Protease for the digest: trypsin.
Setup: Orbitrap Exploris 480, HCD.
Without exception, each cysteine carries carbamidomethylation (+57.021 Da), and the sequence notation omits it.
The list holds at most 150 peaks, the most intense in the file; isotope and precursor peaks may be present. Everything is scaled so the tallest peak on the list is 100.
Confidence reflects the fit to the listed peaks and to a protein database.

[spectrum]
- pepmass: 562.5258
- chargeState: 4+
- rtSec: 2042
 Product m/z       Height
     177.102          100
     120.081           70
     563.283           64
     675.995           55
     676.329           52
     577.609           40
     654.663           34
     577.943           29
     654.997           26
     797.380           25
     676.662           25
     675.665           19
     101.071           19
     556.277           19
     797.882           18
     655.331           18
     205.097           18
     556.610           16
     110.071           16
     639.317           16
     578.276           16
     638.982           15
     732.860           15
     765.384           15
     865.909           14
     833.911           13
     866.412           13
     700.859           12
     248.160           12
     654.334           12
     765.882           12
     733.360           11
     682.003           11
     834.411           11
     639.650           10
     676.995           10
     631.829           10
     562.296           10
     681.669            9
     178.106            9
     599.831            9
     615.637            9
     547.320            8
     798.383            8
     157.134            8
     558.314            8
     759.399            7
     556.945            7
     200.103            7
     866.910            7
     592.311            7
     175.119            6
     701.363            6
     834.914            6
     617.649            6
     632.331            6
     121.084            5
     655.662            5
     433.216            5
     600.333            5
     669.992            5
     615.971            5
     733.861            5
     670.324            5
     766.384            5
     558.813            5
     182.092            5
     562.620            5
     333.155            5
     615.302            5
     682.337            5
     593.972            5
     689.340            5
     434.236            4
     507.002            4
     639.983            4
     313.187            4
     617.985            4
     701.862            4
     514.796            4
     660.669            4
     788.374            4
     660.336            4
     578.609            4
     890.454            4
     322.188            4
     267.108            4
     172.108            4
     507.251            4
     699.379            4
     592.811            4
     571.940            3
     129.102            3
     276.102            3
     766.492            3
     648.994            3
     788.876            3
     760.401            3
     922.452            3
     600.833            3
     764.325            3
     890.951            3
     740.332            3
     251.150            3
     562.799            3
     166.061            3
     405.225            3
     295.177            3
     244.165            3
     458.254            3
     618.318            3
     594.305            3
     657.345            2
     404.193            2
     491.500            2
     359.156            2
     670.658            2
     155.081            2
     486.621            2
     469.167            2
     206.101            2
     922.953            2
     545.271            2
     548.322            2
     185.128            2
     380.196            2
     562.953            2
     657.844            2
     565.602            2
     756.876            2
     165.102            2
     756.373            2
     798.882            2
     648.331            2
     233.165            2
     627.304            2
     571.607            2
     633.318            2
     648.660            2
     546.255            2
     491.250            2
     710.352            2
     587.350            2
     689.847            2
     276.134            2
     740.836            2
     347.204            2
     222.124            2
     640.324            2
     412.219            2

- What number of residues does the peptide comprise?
  20 residues.

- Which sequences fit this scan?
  {"GFQAIHESDM[Oxidation]SLRPDLSTAR": 0.99}

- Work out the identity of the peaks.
  y1 (175.119); y3 (347.204); y4 (434.236); y5 (547.320); y7 (759.399); y8++ (458.254); y9++ (514.796); y10++ (558.314); y11++ (631.829); y12++ (689.340); y13++ (732.860); y14++ (797.380); y15++ (865.909); y15+++ (577.609); y16++ (922.452); y16+++ (615.302); y17+++ (638.982); y18+++ (681.669); b2 (205.097); b3 (333.155); b4 (404.193); b6 (654.334); y3-H2O++ (165.102); y11-CH4SO++ (599.831); y12-CH4SO++ (657.345); y13-CH4SO++ (700.859); y14-CH4SO++ (765.384); y14-H2O++ (788.374); y15-CH4SO++ (833.911); y16-CH4SO++ (890.454); a2 (177.102); internal-AI-CO (157.134); internal-QA-CO (172.108); internal-AI (185.128); internal-QA (200.103); internal-IH (251.150); internal-HE (267.108); internal-FQ (276.134); internal-QAI (313.187); internal-AIH (322.188); internal-IHE (380.196); internal-HESD (469.167); immonium Q (101.071); immonium H (110.071); immonium F (120.081); immonium F isotope (121.084); a2 isotope (178.106); b2 isotope (206.101); y5 isotope (548.322); y10++ isotope (558.813); y15+++ isotope (577.943); y15+++ 2nd isotope (578.276); y15+++ 3rd isotope (578.609); y11-CH4SO++ isotope (600.333); y11-CH4SO++ 2nd isotope (600.833); y16+++ isotope (615.637); y16+++ 2nd isotope (615.971); y11++ isotope (632.331); y17+++ isotope (639.317); y17+++ 2nd isotope (639.650); y17+++ 3rd isotope (639.983); y12-CH4SO++ isotope (657.844); y18+++ isotope (682.003); y18+++ 2nd isotope (682.337); y12++ isotope (689.847); y13-CH4SO++ isotope (701.363); y13-CH4SO++ 2nd isotope (701.862); y13++ isotope (733.360); y13++ 2nd isotope (733.861); y7 isotope (760.401); y14-CH4SO++ isotope (765.882); y14-CH4SO++ 2nd isotope (766.384); y14-H2O++ isotope (788.876); y14++ isotope (797.882); y14++ 2nd isotope (798.383); y14++ 3rd isotope (798.882); y15-CH4SO++ isotope (834.411); y15-CH4SO++ 2nd isotope (834.914); y15++ isotope (866.412); y15++ 2nd isotope (866.910); y16-CH4SO++ isotope (890.951); y16++ isotope (922.953)

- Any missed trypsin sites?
  Count: 0.

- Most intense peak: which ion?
  That's a2 at m/z 177.102, in other words the first 2 residues (GF), charge 1+, minus CO.